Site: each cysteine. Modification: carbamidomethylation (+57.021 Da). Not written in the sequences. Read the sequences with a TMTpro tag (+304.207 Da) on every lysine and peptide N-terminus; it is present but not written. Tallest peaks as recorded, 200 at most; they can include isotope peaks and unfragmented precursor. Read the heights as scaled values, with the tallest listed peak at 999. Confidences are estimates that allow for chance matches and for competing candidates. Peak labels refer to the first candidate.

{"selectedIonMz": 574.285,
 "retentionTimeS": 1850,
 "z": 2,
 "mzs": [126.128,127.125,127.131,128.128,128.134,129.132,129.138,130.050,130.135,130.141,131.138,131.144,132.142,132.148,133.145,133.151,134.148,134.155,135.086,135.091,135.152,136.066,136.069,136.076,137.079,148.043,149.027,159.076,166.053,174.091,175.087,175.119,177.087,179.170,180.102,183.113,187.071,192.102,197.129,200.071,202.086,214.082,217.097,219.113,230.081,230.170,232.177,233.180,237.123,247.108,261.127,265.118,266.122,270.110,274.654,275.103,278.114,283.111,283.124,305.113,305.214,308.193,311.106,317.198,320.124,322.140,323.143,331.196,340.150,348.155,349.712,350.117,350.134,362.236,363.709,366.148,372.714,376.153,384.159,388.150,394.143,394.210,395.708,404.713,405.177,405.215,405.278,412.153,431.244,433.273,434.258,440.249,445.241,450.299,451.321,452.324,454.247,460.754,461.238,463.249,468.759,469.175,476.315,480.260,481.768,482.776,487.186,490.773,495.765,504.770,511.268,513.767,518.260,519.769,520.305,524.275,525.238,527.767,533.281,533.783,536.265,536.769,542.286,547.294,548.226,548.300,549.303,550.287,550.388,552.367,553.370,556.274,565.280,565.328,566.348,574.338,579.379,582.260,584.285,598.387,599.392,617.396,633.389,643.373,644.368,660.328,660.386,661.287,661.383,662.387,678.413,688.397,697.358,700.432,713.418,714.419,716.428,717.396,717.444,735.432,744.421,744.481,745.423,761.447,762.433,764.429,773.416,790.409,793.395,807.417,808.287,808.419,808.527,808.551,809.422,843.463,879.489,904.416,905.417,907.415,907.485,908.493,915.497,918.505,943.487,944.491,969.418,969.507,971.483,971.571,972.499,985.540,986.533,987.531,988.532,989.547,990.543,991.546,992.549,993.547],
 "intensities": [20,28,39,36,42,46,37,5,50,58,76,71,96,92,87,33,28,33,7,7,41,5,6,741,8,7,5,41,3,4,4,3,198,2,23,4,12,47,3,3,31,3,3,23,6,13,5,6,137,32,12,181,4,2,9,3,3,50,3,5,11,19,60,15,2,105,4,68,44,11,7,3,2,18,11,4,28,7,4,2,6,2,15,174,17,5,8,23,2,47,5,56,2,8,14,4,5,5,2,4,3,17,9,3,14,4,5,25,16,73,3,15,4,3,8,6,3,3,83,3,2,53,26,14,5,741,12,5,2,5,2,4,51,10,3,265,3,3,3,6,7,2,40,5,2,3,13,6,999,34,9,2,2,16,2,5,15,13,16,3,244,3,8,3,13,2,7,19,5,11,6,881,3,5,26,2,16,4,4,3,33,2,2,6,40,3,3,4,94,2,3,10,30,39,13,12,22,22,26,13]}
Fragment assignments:
m/z 126.128: reporter ion
m/z 127.125: reporter ion
m/z 127.131: reporter ion
m/z 128.128: reporter ion
m/z 128.134: reporter ion
m/z 129.132: reporter ion
m/z 129.138: reporter ion
m/z 130.135: reporter ion
m/z 130.141: reporter ion
m/z 131.138: reporter ion
m/z 131.144: reporter ion
m/z 132.142: reporter ion
m/z 132.148: reporter ion
m/z 133.145: reporter ion
m/z 133.151: reporter ion
m/z 134.148: reporter ion
m/z 134.155: reporter ion
m/z 135.152: reporter ion
m/z 136.076: immonium Y
m/z 137.079: immonium Y isotope
m/z 159.076: y2-H2O
m/z 177.087: y2
m/z 187.071: internal AD
m/z 237.123: internal YT-CO
m/z 247.108: internal YT-H2O
m/z 261.127: internal IM[+15.9949]
m/z 265.118: internal YT
m/z 266.122: internal YT isotope
m/z 283.111: internal M[+15.9949]Y-CO
m/z 305.214: whole tag
m/z 311.106: internal M[+15.9949]Y
m/z 322.140: y3-H2O
m/z 323.143: y3-H2O isotope
m/z 340.150: y3
m/z 362.236: b1
m/z 376.153: internal DIM[+15.9949]
m/z 394.143: internal M[+15.9949]YT-H2O
m/z 405.278: a2
m/z 412.153: internal M[+15.9949]YT
m/z 433.273: b2
m/z 469.175: y4-H2O
m/z 487.186: y4
m/z 520.305: a3
m/z 525.238: internal IM[+15.9949]YT
m/z 542.286: precursor-CH4SO++
m/z 548.300: b3
m/z 549.303: b3 isotope
m/z 565.280: precursor-H2O++
m/z 582.260: y5-H2O
m/z 633.389: a4
m/z 643.373: b4-H2O
m/z 661.383: b4
m/z 662.387: b4 isotope
m/z 744.421: b5-CH4SO
m/z 745.423: b5-CH4SO isotope
m/z 790.409: b5-H2O
m/z 808.419: b5
m/z 809.422: b5 isotope
m/z 907.485: b6-CH4SO
m/z 908.493: b6-CH4SO isotope
m/z 943.487: a6
m/z 944.491: a6 isotope
m/z 971.483: b6
Potential peptides:
1. GADIM[+15.9949]YTG (confidence 0.99)
Theoretical neutral mass: 1146.5552 Da
Matched intensity: 77%
Cleavages seen: 6 of 7
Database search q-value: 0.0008
Protein: ADP/ATP translocase 1 (Slc25a4, P48962)
Taxon: Mus musculus
Precursor neutral mass: 1146.555 Da
Cleavage: one end was not made by the enzyme

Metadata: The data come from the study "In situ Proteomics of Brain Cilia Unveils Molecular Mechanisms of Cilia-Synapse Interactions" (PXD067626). Species: Mus musculus. Sample conditions: extract: streptavidin-enriched biotinylated proteins; fraction: fraction 3. Protein cleavage by trypsin. The experiment used HCD for fragmentation.